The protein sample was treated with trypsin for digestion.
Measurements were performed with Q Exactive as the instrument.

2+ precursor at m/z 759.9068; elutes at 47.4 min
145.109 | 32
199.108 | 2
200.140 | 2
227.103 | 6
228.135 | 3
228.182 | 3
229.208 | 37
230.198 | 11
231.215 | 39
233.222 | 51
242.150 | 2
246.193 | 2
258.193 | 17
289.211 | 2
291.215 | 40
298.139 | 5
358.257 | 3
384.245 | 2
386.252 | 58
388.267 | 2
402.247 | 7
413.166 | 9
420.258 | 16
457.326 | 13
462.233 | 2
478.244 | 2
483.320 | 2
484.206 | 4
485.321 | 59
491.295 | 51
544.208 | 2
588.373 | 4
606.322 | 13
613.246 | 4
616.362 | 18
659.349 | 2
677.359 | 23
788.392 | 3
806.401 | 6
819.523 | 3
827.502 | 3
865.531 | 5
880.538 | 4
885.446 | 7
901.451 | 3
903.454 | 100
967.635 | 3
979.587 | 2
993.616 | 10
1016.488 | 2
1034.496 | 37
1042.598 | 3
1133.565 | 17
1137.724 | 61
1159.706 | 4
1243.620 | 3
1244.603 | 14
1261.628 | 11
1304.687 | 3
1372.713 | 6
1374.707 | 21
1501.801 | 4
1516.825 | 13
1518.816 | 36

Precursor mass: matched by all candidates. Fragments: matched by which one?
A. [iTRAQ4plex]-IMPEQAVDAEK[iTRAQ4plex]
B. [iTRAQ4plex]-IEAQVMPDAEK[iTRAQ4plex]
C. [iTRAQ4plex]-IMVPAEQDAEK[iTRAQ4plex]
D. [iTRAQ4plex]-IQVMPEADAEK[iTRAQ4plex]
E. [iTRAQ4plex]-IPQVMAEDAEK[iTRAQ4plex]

[iTRAQ4plex]-IQVMPEADAEK[iTRAQ4plex] (D).

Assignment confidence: near certain, 99%
Peak assignments: {"291.215": "y1", "420.258": "y2", "491.295": "y3", "606.322": "y4", "677.359": "y5", "806.401": "y6", "903.454": "y7", "1034.496": "y8", "1133.565": "y9", "1261.628": "y10", "258.193": "b1", "386.252": "b2", "485.321": "b3", "616.362": "b4", "402.247": "y2-18", "659.349": "y5-18", "788.392": "y6-18", "885.446": "y7-18", "1016.488": "y8-18", "1243.620": "y10-18", "1244.603": "y10-17", "230.198": "a1", "358.257": "a2", "457.326": "a3", "1518.816": "prec", "199.108": "internal PE-28", "200.140": "internal QV-28", "227.103": "internal PE", "228.135": "internal QV", "298.139": "internal PEA", "413.166": "internal PEAD", "484.206": "internal PEADA", "613.246": "internal PEADAE", "145.109": "tag ion"}